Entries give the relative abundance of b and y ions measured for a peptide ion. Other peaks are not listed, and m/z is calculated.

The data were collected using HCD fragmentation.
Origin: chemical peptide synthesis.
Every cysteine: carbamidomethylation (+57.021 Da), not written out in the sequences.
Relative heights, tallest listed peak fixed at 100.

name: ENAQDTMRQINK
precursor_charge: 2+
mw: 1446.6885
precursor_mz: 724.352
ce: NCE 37
mass_to_charge: [147.113, 244.093, 261.156, 315.130, 374.240, 445.747, 502.298, 567.290, 602.809, 658.399, 659.830, 789.440, 890.488, 946.405, 1005.515, 1074.463, 1133.573, 1187.547, 1204.610, 1301.590]
ab: [41.1, 92.1, 72.9, 41.7, 9.2, 8.3, 7.4, 3.4, 11.3, 22.1, 17.7, 27.9, 85.2, 25.9, 100.0, 27.6, 42.2, 19.6, 39.0, 11.8]
label: ["y1", "b2", "y2", "b3", "y3", "y7++", "y4", "y9++", "y10++", "y5", "y11++", "y6", "y7", "b8", "y8", "b9", "y9", "b10", "y10", "b11"]

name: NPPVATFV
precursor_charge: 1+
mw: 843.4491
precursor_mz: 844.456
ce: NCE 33
mass_to_charge: [212.103, 265.155, 309.156, 366.202, 408.224, 437.239, 479.261, 580.309, 633.361, 727.377, 730.413]
ab: [33.3, 14.0, 49.9, 2.7, 38.3, 4.3, 26.6, 14.3, 15.4, 6.9, 100.0]
label: ["b2", "y2", "b3", "y3", "b4", "y4", "b5", "b6", "y6", "b7", "y7"]

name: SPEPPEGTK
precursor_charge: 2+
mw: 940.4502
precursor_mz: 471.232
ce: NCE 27
mass_to_charge: [147.113, 185.092, 305.182, 314.135, 314.669, 427.716, 531.277, 628.330, 757.373]
ab: [7.0, 33.1, 7.3, 38.9, 7.5, 54.3, 18.5, 100.0, 25.0]
label: ["y1", "b2", "y3", "b3", "y6++", "y8++", "y5", "y6", "y7"]

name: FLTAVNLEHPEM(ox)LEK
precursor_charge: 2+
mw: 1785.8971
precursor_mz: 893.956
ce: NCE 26
mass_to_charge: [147.113, 261.160, 276.155, 362.207, 433.245, 532.313, 536.275, 646.356, 677.837, 713.356, 759.440, 762.370, 763.880, 820.422, 899.429, 1025.542, 1028.472, 1141.556, 1251.637, 1255.599, 1354.667, 1425.704, 1526.752, 1640.799]
ab: [19.5, 39.4, 10.0, 34.3, 29.4, 24.4, 9.2, 8.6, 36.7, 36.7, 11.4, 90.8, 100.0, 8.2, 61.9, 59.5, 42.2, 26.2, 11.3, 89.3, 34.8, 21.0, 21.6, 9.7]
label: ["y1", "b2", "y2", "b3", "b4", "b5", "y4", "b6", "y11++", "y12++", "b7", "y6", "y13++", "y14++", "y7", "b9", "y8", "y9", "b11", "y10", "y11", "y12", "y13", "b14"]

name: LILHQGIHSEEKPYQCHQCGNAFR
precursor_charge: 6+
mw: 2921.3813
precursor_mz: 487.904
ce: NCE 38
mass_to_charge: [161.597, 175.119, 227.175, 322.187, 393.224, 426.693, 495.222, 507.267, 513.219, 564.289, 575.237, 639.267, 662.398, 720.798, 724.320, 769.325, 773.344, 833.372, 852.378, 989.437, 1005.931, 1149.468, 1159.513, 1277.526, 1440.590, 1537.642]
ab: [2.2, 100.0, 32.3, 82.8, 74.3, 15.2, 25.3, 30.0, 7.3, 82.2, 16.9, 7.4, 8.5, 20.5, 82.9, 39.3, 4.8, 6.2, 49.9, 20.0, 4.1, 15.3, 3.9, 6.2, 3.9, 4.2]
label: ["y2++", "y1", "b2", "y2", "y3", "y7++", "y8++", "y4", "y12+++", "y5", "y9++", "y10++", "b6", "y11++", "y6", "y12++", "y19+++", "y13++", "y7", "y8", "y16++", "y9", "y19++", "y10", "y11", "y12"]

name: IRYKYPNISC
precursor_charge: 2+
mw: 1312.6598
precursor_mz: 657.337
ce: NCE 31
mass_to_charge: [179.048, 266.081, 468.259, 568.317, 590.260, 724.414, 935.510, 1048.594]
ab: [76.0, 85.1, 67.9, 51.7, 58.0, 100.0, 64.5, 72.9]
label: ["y1", "y2", "b7++", "b9++", "y5", "b5", "b7", "b8"]

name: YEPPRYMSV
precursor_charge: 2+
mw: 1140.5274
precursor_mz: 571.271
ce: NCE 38
mass_to_charge: [118.086, 205.118, 293.113, 425.218, 655.323, 752.376, 849.429]
ab: [7.5, 9.2, 11.0, 14.6, 10.9, 78.3, 100.0]
label: ["y1", "y2", "b2", "y7++", "y5", "y6", "y7"]

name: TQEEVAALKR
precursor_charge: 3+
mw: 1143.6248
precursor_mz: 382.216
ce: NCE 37
mass_to_charge: [152.111, 175.119, 208.653, 230.114, 244.171, 279.690, 303.214, 329.224, 359.156, 393.745, 416.298, 487.335, 558.372, 587.267, 657.441, 786.483, 915.526]
ab: [0.2, 84.3, 7.2, 24.9, 19.0, 26.1, 42.8, 6.9, 6.9, 1.0, 54.2, 76.9, 100.0, 0.5, 28.0, 8.5, 1.6]
label: ["y2++", "y1", "y3++", "b2", "y4++", "y5++", "y2", "y6++", "b3", "y7++", "y3", "y4", "y5", "b5", "y6", "y7", "y8"]

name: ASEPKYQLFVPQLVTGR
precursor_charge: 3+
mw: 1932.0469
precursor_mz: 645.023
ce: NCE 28
mass_to_charge: [159.076, 175.119, 232.140, 288.119, 333.188, 337.203, 385.172, 385.730, 402.698, 432.257, 435.264, 459.240, 532.774, 545.341, 582.308, 673.399, 676.330, 751.406, 770.452, 804.389, 823.475, 869.520, 917.473, 931.512, 1016.589, 1064.541, 1163.609]
ab: [1.4, 0.8, 1.2, 1.5, 4.3, 1.0, 0.7, 66.7, 3.8, 9.6, 3.3, 7.4, 4.1, 16.5, 0.9, 7.6, 1.0, 0.5, 100.0, 9.4, 2.1, 7.1, 25.6, 0.5, 3.3, 17.1, 12.9]
label: ["b2", "y1", "y2", "b3", "y3", "y6++", "b4", "y7++", "b7++", "y4", "y8++", "b8++", "b9++", "y5", "b10++", "y6", "b6", "b13++", "y7", "b7", "y14++", "y8", "b8", "y16++", "y9", "b9", "b10"]

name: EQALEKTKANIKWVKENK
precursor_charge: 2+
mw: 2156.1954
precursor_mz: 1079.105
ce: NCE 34
mass_to_charge: [147.113, 258.108, 261.156, 329.146, 390.198, 442.230, 518.293, 571.272, 617.362, 793.972, 800.415, 803.441, 820.462, 931.536, 949.031, 999.547, 1006.052, 1014.584, 1113.590, 1226.674, 1229.700, 1357.795, 1458.843]
ab: [12.8, 52.8, 50.7, 100.0, 57.2, 15.6, 96.4, 13.1, 58.7, 14.2, 24.7, 59.6, 25.8, 32.3, 17.7, 13.8, 40.9, 15.1, 19.3, 23.9, 36.4, 28.1, 40.4]
label: ["y1", "b2", "y2", "b3", "y3", "b4", "y4", "b5", "y5", "y13++", "b7", "y6", "b14++", "y7", "b16++", "b9", "b17++", "y17++", "b10", "b11", "y10", "y11", "y12"]